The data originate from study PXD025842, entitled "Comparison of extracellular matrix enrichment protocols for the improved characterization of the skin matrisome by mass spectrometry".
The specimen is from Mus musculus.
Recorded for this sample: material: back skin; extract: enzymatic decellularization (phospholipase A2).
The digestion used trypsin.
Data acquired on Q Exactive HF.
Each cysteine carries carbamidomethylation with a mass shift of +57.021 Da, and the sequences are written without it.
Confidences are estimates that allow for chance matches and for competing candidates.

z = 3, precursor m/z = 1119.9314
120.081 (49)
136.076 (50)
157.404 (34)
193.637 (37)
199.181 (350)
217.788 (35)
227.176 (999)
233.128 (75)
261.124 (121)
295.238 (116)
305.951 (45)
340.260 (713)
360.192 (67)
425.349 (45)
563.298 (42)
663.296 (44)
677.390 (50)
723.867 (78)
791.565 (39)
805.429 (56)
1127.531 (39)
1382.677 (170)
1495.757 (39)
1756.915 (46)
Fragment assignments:
y5	563.298
y7	805.429
y12	1382.677
y13	1495.757
b2	227.176
b3	340.260
a2	199.181
internal PY-CO	233.128
internal PY	261.124
internal PYV	360.192
internal PYVSSE	663.296
imm Y	136.076
Proposed sequence: ILLLPYVSSELNM(ox)IIM(ox)LPDEHVELSTVEK
ID confidence: about even
Measured neutral mass: 3356.772 Da